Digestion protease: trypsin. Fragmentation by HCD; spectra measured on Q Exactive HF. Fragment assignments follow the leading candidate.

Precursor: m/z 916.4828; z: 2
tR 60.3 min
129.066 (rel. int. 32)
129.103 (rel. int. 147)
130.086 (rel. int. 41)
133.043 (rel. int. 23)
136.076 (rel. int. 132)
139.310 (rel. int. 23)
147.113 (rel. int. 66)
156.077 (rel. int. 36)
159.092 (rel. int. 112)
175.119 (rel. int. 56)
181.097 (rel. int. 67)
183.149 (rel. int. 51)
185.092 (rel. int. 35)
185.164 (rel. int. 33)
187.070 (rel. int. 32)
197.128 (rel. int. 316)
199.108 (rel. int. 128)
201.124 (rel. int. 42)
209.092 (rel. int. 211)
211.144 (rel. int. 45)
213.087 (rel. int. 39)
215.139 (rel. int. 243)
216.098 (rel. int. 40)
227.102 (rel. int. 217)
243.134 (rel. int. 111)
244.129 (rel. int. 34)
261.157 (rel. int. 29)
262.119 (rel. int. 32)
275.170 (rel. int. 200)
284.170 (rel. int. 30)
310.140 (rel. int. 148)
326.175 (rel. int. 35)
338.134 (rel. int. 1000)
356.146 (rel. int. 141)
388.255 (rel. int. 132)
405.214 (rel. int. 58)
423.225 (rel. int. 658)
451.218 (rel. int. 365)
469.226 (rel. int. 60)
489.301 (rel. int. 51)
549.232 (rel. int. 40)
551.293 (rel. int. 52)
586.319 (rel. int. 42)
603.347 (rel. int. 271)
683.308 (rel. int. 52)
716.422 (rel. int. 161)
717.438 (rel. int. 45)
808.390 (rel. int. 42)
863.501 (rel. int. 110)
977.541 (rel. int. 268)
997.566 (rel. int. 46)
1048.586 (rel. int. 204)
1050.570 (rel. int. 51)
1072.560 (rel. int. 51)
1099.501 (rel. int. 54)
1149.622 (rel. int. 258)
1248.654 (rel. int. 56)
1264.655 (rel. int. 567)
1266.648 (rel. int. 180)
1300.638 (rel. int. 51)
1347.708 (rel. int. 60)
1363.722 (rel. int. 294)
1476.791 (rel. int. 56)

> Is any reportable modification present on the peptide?
Modifications to report: none.

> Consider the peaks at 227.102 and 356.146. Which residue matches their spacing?
Subtraction gives 129.044, which matches the residue mass of glutamate (E) (129.043).

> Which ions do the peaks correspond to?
{"y1 +K": 147.113, "y3 +GA": 275.170, "y4 +L": 388.255, "y5 +T": 489.301, "y6 +N": 603.347, "y7 +L": 716.422, "y8 +F": 863.501, "y9 +N": 977.541, "y10 +A": 1048.586, "y11 +T": 1149.622, "y12 +D": 1264.655, "y13 +V": 1363.722, "y14 +I": 1476.791, "b2 +EP": 227.102, "b3 +E": 356.146, "b4 +I": 469.226, "y1-18": 129.103, "y1-17": 130.086, "y2-17": 201.124, "y6-17": 586.319, "b2-18": 209.092, "b3-18": 338.134, "b4-18": 451.218, "b10-17": 1099.501, "a2": 199.108, "internal GA": 129.066, "internal TL-18": 197.128, "internal TL": 215.139, "internal NT": 216.098, "internal EI": 243.134, "internal NF": 262.119}

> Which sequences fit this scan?
1. EPEIVDTANFLNTLGAK - high

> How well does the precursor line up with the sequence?
Using the theoretical m/z of 916.4754, one obtains an error of +8.0 ppm.

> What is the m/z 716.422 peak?
You are looking at y7 at m/z 716.422, which corresponds to the last 7 residues (LNTLGAK), charge 1+.

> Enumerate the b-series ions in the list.
b2, b3 and b4.